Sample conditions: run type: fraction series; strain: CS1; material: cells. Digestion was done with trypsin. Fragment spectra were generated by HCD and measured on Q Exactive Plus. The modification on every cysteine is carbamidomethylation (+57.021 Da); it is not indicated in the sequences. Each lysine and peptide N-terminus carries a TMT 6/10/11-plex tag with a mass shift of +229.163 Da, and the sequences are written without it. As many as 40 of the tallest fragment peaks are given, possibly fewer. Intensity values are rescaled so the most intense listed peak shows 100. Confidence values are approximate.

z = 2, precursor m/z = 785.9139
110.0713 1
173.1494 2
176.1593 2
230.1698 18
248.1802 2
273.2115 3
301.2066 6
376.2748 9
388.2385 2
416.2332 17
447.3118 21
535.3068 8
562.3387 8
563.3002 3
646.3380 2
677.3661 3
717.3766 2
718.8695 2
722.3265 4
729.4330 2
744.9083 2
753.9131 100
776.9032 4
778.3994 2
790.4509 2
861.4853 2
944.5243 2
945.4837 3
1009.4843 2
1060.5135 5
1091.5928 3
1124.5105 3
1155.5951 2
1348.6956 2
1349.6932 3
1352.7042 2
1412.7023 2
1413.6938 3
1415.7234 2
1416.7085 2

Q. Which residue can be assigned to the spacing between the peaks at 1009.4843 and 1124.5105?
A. Observed 115.0262, residue mass 115.0269, matched to aspartate (D).

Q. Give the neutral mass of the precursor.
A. By the relation M = (m/z − 1.00728) × 2, M is 1569.813 Da.

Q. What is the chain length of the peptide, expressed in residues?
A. Length: 10 residues.

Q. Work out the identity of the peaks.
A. 376.2748 y1 +K, 447.3118 y2 +A, 562.3387 y3 +D, 677.3661 y4 +D, 790.4509 y5 +L, 861.4853 y6 +A, 1155.5951 y8 +FM[+15.9949], 301.2066 b1 +A, 416.2332 b2 +D, 563.3002 b3 +F, 1009.4843 b7, 1124.5105 b8 +D, 944.5243 y7-CH4SO, 1091.5928 y8-CH4SO, 646.3380 b4-CH4SO, 717.3766 b5-CH4SO, 945.4837 b7-CH4SO, 1060.5135 b8-CH4SO, 273.2115 a1, 388.2385 a2, 535.3068 a3, 753.9131 precursor-CH4SO++, 776.9032 precursor-H2O++, 230.1698 whole tag

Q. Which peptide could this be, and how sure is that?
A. ADFM[+15.9949]ALDDAK, 0.99